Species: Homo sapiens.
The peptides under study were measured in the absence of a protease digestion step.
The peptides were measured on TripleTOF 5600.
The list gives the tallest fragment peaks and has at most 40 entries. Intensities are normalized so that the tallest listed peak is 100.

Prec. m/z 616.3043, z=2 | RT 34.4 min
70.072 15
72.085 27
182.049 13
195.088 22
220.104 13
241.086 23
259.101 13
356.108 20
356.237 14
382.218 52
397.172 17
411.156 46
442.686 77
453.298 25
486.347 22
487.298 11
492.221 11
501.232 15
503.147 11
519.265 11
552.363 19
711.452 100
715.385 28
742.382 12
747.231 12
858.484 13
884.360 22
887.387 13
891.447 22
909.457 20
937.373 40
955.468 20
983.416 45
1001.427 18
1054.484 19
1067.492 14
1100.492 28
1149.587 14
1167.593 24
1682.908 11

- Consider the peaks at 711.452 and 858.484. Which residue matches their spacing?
  The gap comes to 147.032. The residue that fits is methionine (M) with oxidation, residue mass 147.035.

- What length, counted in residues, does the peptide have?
  It contains 10 residues.

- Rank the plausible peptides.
  EEDM[Oxidation]PQRVVL
Assignment confidence: very strong, 99%

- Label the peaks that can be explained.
  241.086 -> b2-H2O; 356.108 -> b3-H2O; 382.218 -> internal PQR; 442.686 -> b7-H2O(2+); 486.347 -> y4; 492.221 -> b8-H2O(2+); 503.147 -> b4-H2O; 711.452 -> y6; 858.484 -> y7; 884.360 -> b7-H2O; 983.416 -> b8-H2O; 1001.427 -> b8; 1100.492 -> b9

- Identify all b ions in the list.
  b8 and b9.

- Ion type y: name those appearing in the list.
  y4, y6 and y7.